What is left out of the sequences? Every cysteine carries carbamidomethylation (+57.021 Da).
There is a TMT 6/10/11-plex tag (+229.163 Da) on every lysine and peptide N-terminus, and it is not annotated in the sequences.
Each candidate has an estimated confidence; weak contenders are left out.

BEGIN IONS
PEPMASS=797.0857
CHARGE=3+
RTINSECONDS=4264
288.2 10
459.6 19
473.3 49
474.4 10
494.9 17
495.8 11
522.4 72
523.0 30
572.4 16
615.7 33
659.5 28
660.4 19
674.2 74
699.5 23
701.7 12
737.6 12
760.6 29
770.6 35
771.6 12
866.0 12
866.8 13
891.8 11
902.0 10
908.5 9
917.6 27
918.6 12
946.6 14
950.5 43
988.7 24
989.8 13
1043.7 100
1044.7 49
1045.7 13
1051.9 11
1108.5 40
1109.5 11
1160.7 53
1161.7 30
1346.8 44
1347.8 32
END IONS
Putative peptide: VGDVVAFAGDWPGETSVGQIR - 0.99
Elemental formula: C104[13C]4H166N27[15N]O33
Error: +3.2 ppm
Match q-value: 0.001
Order taken from the database: V1-V5, G9-D10, G13-E14, G18-Q19
Assigned peaks: y2+ 288.2; y4+ 473.3; y5+ 572.4; y6+ 659.5; y7+ 760.6; y9+ 946.6; y10+ 1043.7; y10++ 522.4; y11++ 615.7; y13++ 701.7; b5+ 699.5; b6+ 770.6; b7+ 917.6; b7++ 459.6; b8+ 988.7; b8++ 494.9; b10+ 1160.7; b11+ 1346.8; b11++ 674.2; b15++ 866.0; b19++ 1051.9; b20++ 1108.5; y4+ 13C 474.4; b6+ 13C 771.6; b7+ 13C 918.6; b8+ 13C 989.8; y10+ 13C 1044.7; b10+ 13C 1161.7; b11+ 13C 1347.8

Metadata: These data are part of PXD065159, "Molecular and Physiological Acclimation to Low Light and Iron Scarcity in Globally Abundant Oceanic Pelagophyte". This sample is of Pelagomonas calceolata origin. Digested with trypsin. Peptides were fragmented with CID and the spectra were recorded on LTQ Orbitrap Velos. The fragment scans are low resolution (about ±0.5 m/z).